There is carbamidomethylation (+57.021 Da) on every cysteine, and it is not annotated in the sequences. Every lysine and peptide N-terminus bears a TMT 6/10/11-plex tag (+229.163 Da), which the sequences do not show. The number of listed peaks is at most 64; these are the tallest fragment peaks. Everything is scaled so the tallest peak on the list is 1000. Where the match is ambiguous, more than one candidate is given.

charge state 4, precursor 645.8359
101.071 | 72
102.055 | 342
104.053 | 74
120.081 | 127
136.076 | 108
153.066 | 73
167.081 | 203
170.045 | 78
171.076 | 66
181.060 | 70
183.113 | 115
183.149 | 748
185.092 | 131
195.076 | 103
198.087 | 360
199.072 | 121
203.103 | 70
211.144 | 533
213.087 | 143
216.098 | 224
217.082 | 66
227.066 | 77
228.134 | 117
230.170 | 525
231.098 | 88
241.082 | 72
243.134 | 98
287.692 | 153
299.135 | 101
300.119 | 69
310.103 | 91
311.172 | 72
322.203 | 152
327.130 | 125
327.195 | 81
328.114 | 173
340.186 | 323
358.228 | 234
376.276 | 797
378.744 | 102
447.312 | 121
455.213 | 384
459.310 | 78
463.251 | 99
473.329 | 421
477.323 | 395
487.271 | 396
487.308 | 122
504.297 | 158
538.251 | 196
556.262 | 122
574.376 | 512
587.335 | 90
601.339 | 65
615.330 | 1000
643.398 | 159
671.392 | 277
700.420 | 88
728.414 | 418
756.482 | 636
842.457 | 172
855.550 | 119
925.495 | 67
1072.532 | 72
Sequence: QEQINTEPLEDTVLS[Phospho]PTK
Conf.: almost certain
Also possible: nothing close
Mods: phosphorylation on S15; Elemental formula: C103[13C]8H185N24[15N]2O41P; Calculated mass: 2579.3137 Da; Precursor error: +0.3 ppm; Intensity explained: 74%; Bond coverage: 8 of 17; Species: Homo sapiens; Measured neutral mass: 2579.314 Da; Order not fixed by the main ion series: T6-S15
Fragment matches: imm Q = 101.071, imm E = 102.055, int. PL-CO = 183.149, int. NT-H2O = 198.087, int. DT-H2O = 199.072, int. TE-CO = 203.103, int. PL = 211.144, int. TE-H2O = 213.087, int. NT = 216.098, int. DT = 217.082, int. IN = 228.134, tag ion = 230.170, int. TE = 231.098, int. LE = 243.134, y(3)^2+ = 287.692, y(4)-H3PO4^2+ = 322.203, int. EPL = 340.186, b(1) = 358.228, y(1) = 376.276, y(5)-H3PO4^2+ = 378.744, int. PLED = 455.213, y(2)-H2O = 459.310, y(2) = 477.323, b(2) = 487.271, int. PLEDT = 556.262, y(3) = 574.376, a(3) = 587.335, b(3) = 615.330, y(4)-H3PO4 = 643.398, a(4) = 700.420, b(4) = 728.414, y(5)-H3PO4 = 756.482, b(5) = 842.457, y(6)-H3PO4 = 855.550, b(6)-H2O = 925.495

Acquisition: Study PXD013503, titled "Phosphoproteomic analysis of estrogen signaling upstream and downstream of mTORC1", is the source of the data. Taxonomy: Homo sapiens. Sample conditions: strain: MCF-7; material: cells; mixed conditions: estrogen; estrogen plus rapamycin. Spectrometer: Q Exactive.